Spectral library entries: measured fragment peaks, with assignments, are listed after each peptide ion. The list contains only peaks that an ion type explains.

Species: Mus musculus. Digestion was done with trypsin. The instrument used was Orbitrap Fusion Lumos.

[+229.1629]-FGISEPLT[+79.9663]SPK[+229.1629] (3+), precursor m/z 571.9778
102.055 4 imm. E
183.149 9 internal-PL-CO
199.071 3 internal-SE-H2O
211.144 4 internal-PL
217.081 2 internal-SE
230.170 10 cleaved tag
237.167 20 y2^2
280.683 3 y3^2
322.202 5 y4-H3PO4^2
376.275 21 y1
377.238 4 b1
378.744 7 y5-H3PO4^2
392.157 2 internal-PLT[+79.9663]
427.270 29 y6-H3PO4^2
434.259 9 b2
473.327 69 y2
476.258 6 y6^2
519.348 6 a3
539.319 3 p-H3PO4^3
542.349 2 y3-H2O
547.343 22 b3
560.359 18 y3
606.380 3 a4
616.364 12 b4-H2O
634.375 24 b4
643.396 28 y4-H3PO4
735.422 25 a5
741.373 2 y4
745.407 11 b5-H2O
756.480 11 y5-H3PO4
763.417 100 b5
853.532 7 y6-H3PO4
860.469 4 b6
945.558 4 a7
973.553 7 b7
1056.590 4 b8-H3PO4
Estimated probability: 95%

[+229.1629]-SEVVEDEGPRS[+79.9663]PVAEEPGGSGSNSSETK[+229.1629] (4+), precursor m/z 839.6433
102.055 9 imm. E
155.081 11 internal-GP
202.082 14 internal-SN
212.102 17 internal-PGG
230.170 38 cleaved tag
299.135 9 internal-PGGS
376.275 51 y1
446.244 19 b2
477.323 100 y2
545.313 22 b3
588.354 12 y3-H2O
606.365 51 y3
644.380 16 b4
660.322 11 y12-NH3^2
664.336 9 b10^2
664.839 12 b10^2 13C
668.830 23 y12^2
669.331 24 y12^2 13C
693.397 73 y4
698.848 37 b11-H3PO4^2
699.349 44 b11-H3PO4^2 13C
762.419 9 y5-H2O
773.423 15 b5
780.429 51 y5
796.907 9 b13-H3PO4^2
797.410 14 b13-H3PO4^2 13C
845.897 21 b13^2
846.397 26 b13^2 13C
877.449 9 y6-NH3
881.415 16 b14^2
881.917 23 b14^2 13C
888.449 49 b6
894.471 23 y6
896.949 12 b15-H3PO4^2
945.936 19 b15^2
961.469 42 b16-H3PO4^2
961.970 65 b16-H3PO4^2 13C
981.503 12 y7
1010.457 46 b16^2
1010.959 84 b16^2 13C
1017.492 18 b7
1038.520 15 y8
1074.510 10 b8
1239.592 9 y11
Estimated probability: 99%

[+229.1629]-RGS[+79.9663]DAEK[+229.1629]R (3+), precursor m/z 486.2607
112.087 1 imm. R-NH3
175.119 4 y1
230.170 6 cleaved tag
266.692 13 y2^2
314.174 2 b4-H3PO4^2
357.727 2 y4-H2O^2
366.732 22 y4^2
386.271 1 b1
424.245 1 y5^2
453.602 100 p-H3PO4^3
480.586 2 p-NH3^3
512.314 1 b3-H3PO4
592.845 1 b7-H3PO4^2
627.341 7 b4-H3PO4
827.421 3 b6-H3PO4
Estimated probability: 98%

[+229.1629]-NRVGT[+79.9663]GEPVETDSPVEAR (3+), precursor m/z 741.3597
169.133 23 internal-PV-CO
175.119 21 y1
197.128 14 internal-PV
230.170 11 cleaved tag
246.156 54 y2
250.660 11 b2^2
326.171 15 internal-EPV
328.705 8 b4^2
370.224 62 b5-H3PO4^2
398.735 16 b6-H3PO4^2
463.256 68 b7-H3PO4^2
483.287 6 b2-NH3
511.782 34 b8-H3PO4^2
512.244 31 b7^2
561.317 17 b9-H3PO4^2
571.320 23 y5
582.356 6 b3-NH3
600.298 7 y11^2
625.838 27 b10-H3PO4^2
658.352 85 y6
708.701 100 p-H3PO4^3
733.875 31 b12-H3PO4^2
734.376 39 b12-H3PO4^2 13C
735.690 6 p-NH3^3
773.379 17 y7
777.391 14 b13-H3PO4^2
777.892 14 b13-H3PO4^2 13C
874.426 37 y8
925.505 23 b7-H3PO4
939.970 7 b16-H3PO4^2
1003.468 45 y9
1102.536 14 y10
1199.589 66 y11
1385.653 13 y13
1386.655 16 y13 13C
Estimated probability: 99%